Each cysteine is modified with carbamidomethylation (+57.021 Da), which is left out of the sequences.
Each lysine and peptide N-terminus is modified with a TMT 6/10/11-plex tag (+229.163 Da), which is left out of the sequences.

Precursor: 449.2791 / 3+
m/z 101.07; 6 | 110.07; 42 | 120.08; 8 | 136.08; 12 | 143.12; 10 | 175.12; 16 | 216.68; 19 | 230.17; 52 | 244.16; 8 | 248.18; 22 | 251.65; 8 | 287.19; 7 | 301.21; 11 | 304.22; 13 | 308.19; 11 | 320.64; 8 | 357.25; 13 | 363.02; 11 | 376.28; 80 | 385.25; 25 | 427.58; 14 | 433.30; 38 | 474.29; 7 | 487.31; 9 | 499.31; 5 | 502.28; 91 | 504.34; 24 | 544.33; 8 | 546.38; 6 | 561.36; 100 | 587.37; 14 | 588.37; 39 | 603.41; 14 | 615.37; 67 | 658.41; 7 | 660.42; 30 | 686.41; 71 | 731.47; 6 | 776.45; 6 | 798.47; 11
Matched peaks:
101.07  imm. Q
230.17  tag ion
244.16  y2-17(2+)
287.19  b1
376.28  y1
474.29  a3
487.31  y2-17
502.28  b3
504.34  y2
544.33  y3-17
561.36  y3
587.37  a4
615.37  b4
658.41  a5
660.42  y4
686.41  b5
731.47  y5
Best candidate: GSQLAVGQK
Posterior probability: 99%
PTMs: only the fixed ones
Calculated mass: 1344.8131 Da
Mass error: +1.8 ppm
Intensity explained: 62%
Neutral mass: 1344.815 Da
Residues whose order the peaks leave open: S2-Q3

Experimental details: Origin (species): Rattus norvegicus. The sample: material: adenohypophysis; multiplexed conditions: negative control and GnRH (gonadorelin) treated. Proteins were digested with trypsin. The mass spectrometer used was Q Exactive HF, with HCD as the fragmentation method.